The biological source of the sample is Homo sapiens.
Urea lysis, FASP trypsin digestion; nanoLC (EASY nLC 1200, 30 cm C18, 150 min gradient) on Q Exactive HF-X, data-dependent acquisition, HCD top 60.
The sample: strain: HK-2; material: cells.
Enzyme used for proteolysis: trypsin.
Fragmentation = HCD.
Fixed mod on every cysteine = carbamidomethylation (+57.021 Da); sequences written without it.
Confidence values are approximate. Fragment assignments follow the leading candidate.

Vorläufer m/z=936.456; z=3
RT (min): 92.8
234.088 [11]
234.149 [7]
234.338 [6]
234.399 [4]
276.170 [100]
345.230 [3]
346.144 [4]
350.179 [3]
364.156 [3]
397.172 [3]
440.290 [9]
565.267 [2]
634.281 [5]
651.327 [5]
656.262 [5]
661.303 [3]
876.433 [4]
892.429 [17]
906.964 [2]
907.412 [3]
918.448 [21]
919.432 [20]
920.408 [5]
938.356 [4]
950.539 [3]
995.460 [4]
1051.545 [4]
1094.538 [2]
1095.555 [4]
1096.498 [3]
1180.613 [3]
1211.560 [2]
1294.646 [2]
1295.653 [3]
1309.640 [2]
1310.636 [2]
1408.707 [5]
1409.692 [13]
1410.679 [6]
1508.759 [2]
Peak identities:
mz,ion
440.290,y4
397.172,b3 +CVH
656.262,b5 +CV
995.460,b8 +PLE
Possible identities: {"CVHCVPLEPFDEDYLNHLEPPVK": "low, 60%"}
Measured neutral mass: 2806.346 Da